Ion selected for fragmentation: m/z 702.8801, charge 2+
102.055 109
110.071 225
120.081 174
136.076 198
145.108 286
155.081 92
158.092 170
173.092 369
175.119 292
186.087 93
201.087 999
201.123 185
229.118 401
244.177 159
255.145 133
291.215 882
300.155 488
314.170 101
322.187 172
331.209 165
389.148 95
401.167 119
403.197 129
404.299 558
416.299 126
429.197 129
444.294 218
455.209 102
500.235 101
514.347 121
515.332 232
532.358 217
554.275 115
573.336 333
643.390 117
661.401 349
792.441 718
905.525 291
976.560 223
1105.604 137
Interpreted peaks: 291.215 = y1, 404.299 = y2, 532.358 = y3, 661.401 = y4, 792.441 = y5, 905.525 = y6, 976.560 = y7, 1105.604 = y8, 201.087 = b2, 300.155 = b3, 429.197 = b4, 500.235 = b5, 514.347 = y3-H2O, 515.332 = y3-NH3, 643.390 = y4-H2O, 173.092 = a2, 201.123 = int EV-CO, 229.118 = int EV, 314.170 = int EAI, 389.148 = int MEQ, 102.055 = immonium E, 145.108 = cleaved tag
Ranked matches:
1) AEVEAIMEQLK(itraq4): 99%
PTMs: an iTRAQ 4-plex tag on K11 | Chemical formula: C58[13C]3H105N14[15N]O20S | Monoisotopic mass: 1403.7452 Da | Bond coverage: 9 of 10 | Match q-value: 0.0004 | Precursor neutral mass: 1403.746 Da | Residues the ladder does not order: A1-E2

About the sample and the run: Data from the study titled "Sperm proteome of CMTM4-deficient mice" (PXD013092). This sample is of Mus musculus origin. Sample conditions: material: sperm; itraq mix: Cmtm4 knockout and wild type. The digesting enzyme was trypsin. Data were collected on Q Exactive.